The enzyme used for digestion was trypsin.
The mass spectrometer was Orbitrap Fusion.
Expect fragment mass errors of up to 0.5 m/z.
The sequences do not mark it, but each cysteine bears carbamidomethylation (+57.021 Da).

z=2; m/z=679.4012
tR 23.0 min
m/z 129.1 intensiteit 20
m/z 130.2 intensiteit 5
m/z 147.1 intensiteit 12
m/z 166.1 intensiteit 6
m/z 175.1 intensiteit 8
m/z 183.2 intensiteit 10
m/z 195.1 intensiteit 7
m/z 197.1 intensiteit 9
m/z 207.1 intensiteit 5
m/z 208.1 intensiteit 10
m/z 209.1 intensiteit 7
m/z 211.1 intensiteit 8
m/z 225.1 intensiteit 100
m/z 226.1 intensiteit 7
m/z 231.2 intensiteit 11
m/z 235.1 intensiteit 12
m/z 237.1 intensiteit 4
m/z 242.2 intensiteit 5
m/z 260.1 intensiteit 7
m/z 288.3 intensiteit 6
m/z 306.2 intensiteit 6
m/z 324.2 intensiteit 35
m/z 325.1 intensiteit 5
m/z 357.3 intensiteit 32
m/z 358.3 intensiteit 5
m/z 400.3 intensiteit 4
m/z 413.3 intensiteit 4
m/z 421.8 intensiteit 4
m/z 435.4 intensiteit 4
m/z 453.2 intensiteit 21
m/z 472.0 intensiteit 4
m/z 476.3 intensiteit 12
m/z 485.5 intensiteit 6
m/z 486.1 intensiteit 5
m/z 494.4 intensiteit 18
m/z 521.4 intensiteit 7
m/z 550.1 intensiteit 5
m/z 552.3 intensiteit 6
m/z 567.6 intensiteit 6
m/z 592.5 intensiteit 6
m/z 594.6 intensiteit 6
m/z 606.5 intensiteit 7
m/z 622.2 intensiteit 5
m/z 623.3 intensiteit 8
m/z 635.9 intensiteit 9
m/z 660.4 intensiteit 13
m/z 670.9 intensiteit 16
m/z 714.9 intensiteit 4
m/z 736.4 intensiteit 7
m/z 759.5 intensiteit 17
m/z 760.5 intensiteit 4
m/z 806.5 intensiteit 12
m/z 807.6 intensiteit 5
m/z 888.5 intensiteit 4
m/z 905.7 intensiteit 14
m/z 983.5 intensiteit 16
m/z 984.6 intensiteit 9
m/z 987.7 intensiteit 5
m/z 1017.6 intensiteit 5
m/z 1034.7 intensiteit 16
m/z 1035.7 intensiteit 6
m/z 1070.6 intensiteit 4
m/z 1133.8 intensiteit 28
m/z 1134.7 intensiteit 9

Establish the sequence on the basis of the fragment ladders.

The precursor appears at m/z 679.4012 with charge 2+; its neutral mass is 1356.788 Da.

y ions read from the C-terminal end; the starting point is water plus a proton (19.018):
y1 147.1: +128.1 = K/Q
y2 260.1: +113.0 = L/I
y3 357.3: +97.2 = P
y4 494.4: +137.1 = H
y? 806.5: +312.1 = perhaps R + R
y? 905.7: +99.2 = V
y? 1034.7: +129.0 = E
y? 1133.8: +99.1 = V
Delta (MH+ - last y): 224.0 = a gap (could be H + S, in either order)

b series from the N-terminal end, starting value H+ (1.007):
b2 225.1: +224.1 = a gap (could be H + S, in either order)
b3 324.2: +99.1 = V
b4 453.2: +129.0 = E
b5 552.3: +99.1 = V
b6 623.3: +71.0 = A
b7 736.4: +113.1 = L/I

From b 736.4, y 494.4 and the neutral mass: 128.0 = K/Q

Together the steps give {224.1}VEVAL(K/Q)HPL(K/Q), with each open stretch written as its mass. Mass does not tell L from I, so L stands for either.

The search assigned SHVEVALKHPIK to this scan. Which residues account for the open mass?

224.1 Da is SH, whose residues add up to 224.091.
Calculated mass 1356.788 Da; observed 1356.788 Da.

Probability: 0.99
Explained peaks: 129.1: y1-H2O+, 147.1: y1+, 197.1: a2+, 207.1: b2-H2O+, 225.1: b2+, 242.2: y2-H2O+, 260.1: y2+, 306.2: b3-H2O+, 324.2: b3+, 357.3: y3+, 358.3: y3+ isotope, 453.2: b4+, 476.3: y4-H2O+, 494.4: y4+, 552.3: b5+, 567.6: y10++, 623.3: b6+, 635.9: y11++, 736.4: b7+, 806.5: y7+, 807.6: y7+ isotope, 905.7: y8+, 983.5: b9-H2O+, 1017.6: y9-NH3+, 1034.7: y9+, 1035.7: y9+ isotope, 1133.8: y10+, 1134.7: y10+ isotope